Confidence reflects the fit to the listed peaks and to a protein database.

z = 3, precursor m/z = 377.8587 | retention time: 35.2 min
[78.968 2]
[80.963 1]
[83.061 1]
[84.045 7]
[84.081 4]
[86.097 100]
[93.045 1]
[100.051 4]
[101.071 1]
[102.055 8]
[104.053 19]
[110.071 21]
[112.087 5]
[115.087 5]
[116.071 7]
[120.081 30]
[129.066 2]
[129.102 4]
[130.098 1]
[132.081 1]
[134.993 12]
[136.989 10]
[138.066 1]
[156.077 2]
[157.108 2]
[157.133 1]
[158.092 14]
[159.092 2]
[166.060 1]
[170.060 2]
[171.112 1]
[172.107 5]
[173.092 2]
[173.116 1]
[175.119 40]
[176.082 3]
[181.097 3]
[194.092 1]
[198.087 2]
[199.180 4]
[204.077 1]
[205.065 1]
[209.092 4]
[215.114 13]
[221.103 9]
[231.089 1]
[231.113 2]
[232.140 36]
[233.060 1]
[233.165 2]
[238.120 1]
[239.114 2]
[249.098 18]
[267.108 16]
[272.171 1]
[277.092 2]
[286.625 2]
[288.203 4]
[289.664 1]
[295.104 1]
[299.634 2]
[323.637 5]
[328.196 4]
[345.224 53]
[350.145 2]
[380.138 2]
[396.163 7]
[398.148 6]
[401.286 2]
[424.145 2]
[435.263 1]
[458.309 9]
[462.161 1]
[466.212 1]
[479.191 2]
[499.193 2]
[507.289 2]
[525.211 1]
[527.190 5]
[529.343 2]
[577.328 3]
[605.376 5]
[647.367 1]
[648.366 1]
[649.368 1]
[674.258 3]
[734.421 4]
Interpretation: MEHEFIIGR 99%
Mods: none; Mass error: +0.0 ppm; Intensity explained: 73%; Bonds covered: 6 of 8; Protein: RNA 2'-O ribose methyltransferase substrate binding family protein (BG04_2391, A0A0B6AQK6); Position in protein: 1-9; Measured neutral mass: 1130.554 Da; Order not fixed by the main ion series: M1-H3
Peak identities:
175.119	y1
232.140	y2
345.224	y3
173.116	y3²⁺
458.309	y4
605.376	y5
734.421	y6
398.148	b3
527.190	b4
674.258	b5
157.108	y1-H2O
158.092	y1-NH3
215.114	y2-NH3
328.196	y3-NH3
380.138	b3-H2O
499.193	a4
171.112	int. IG
239.114	int. EH-CO
249.098	int. EH-H2O
267.108	int. EH
84.045	imm(E-H2O)
86.097	imm(L/I)
102.055	imm(E)
104.053	imm(M)
110.071	imm(H)
112.087	imm(R-NH3)
120.081	imm(F)

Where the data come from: This one is from Priestia megaterium NBRC 15308 = ATCC 14581. Recorded for this sample: strain: NBRC 15308 (ATCC 14581). The protease here was trypsin. The spectra were recorded on Q Exactive.